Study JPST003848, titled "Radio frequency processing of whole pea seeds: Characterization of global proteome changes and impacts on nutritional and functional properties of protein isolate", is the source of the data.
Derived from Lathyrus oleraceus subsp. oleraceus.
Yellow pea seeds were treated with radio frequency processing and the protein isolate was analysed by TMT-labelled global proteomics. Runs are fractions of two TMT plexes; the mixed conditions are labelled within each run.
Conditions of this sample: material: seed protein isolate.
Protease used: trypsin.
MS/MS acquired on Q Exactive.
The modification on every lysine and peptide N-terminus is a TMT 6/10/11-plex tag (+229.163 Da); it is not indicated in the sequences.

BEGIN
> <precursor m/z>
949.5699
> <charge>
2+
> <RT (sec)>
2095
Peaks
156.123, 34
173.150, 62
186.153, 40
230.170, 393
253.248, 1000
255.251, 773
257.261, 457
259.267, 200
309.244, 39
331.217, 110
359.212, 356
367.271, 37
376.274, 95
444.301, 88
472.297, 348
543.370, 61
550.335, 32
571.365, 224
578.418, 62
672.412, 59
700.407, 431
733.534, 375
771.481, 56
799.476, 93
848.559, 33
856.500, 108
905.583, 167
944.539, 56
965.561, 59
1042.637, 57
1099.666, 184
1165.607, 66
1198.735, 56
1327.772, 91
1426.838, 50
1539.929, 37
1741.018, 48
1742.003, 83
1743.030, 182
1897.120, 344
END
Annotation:
- y1, 376.27
- y2, 733.53
- y3, 848.56
- y4, 905.58
- y5, 1042.64
- y6, 1099.67
- y6^2+, 550.34
- y7, 1198.74
- y8, 1327.77
- y9, 1426.84
- y10, 1539.93
- b1, 359.21
- b2, 472.30
- b3, 571.37
- b4, 700.41
- b5, 799.48
- b6, 856.50
- b9, 1165.61
- a1, 331.22
- a2, 444.30
- a3, 543.37
- a4, 672.41
- a5, 771.48
- cleaved tag, 230.17
Putative IDs:
#1 ELVEVGHGDKK, very high, 99%
Monoisotopic mass: 1897.1241 Da; Precursor error: +0.6 ppm; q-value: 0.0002; Order not shown by the fragments: none